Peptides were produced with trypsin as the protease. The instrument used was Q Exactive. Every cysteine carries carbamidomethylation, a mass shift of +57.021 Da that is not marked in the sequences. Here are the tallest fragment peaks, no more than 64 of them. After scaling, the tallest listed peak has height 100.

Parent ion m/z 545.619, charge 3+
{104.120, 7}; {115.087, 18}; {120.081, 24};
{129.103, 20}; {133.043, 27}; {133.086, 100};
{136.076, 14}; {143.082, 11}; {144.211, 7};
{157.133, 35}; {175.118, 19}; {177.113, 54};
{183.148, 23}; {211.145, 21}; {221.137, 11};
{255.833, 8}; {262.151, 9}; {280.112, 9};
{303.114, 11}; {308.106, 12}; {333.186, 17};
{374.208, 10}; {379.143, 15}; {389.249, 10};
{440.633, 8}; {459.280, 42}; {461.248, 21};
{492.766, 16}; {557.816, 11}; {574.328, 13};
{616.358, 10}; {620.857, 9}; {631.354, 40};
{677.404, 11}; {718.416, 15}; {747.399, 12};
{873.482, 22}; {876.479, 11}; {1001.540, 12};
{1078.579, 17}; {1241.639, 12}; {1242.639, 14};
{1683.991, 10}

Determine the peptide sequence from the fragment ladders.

Precursor m/z 545.619, charge 3+, neutral mass 1633.835 Da.

y series, C-terminal end first, starting from the mass of water plus a proton (19.018):
y1 175.118: +156.100 = R
y2 262.151: +87.033 = S
y3 333.186: +71.035 = A
y4 461.248: +128.062 = Q
y5 574.328: +113.080 = L/I
y6 631.354: +57.026 = G
y(n) 873.482: +242.128 = a mass that would fit E + L/I, or K + N
y(n) 1001.540: +128.058 = Q
Last y -> MH+ (whole peptide): 633.30 = a gap, left open

b ladder, read from the N-terminal end, beginning with a proton (1.007):
b2 143.082: +142.075 = maybe A + A
b3 303.114: +160.032 = C(+57.02)

Joining the ladders at b 303.114 and y 1001.540: 331.20 = a gap, left open

What the steps support is (142.075 Da)C(331.20 Da)Q(242.128 Da)GLQASR; they leave the rest open. L = Leu or Ile.

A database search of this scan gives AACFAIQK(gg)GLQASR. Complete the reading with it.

142.075 = AA (calculated 142.074)
331.20 = FAI (calculated 331.190)
242.128 = K(gg) (calculated 242.138)
Calculated mass 1633.836 Da; observed 1633.835 Da.

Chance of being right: 99%
Annotated peaks: [(115.09, "a2"), (120.08, "Imm-F"), (133.04, "Imm-C(cam)"), (143.08, "b2"), (175.12, "y1"), (262.15, "y2"), (303.11, "b3"), (333.19, "y3"), (379.14, "internal ACF"), (461.25, "y4"), (492.77, "y8-NH3^2"), (557.82, "y9^2"), (574.33, "y5"), (631.35, "y6"), (873.48, "y7"), (1001.54, "y8")]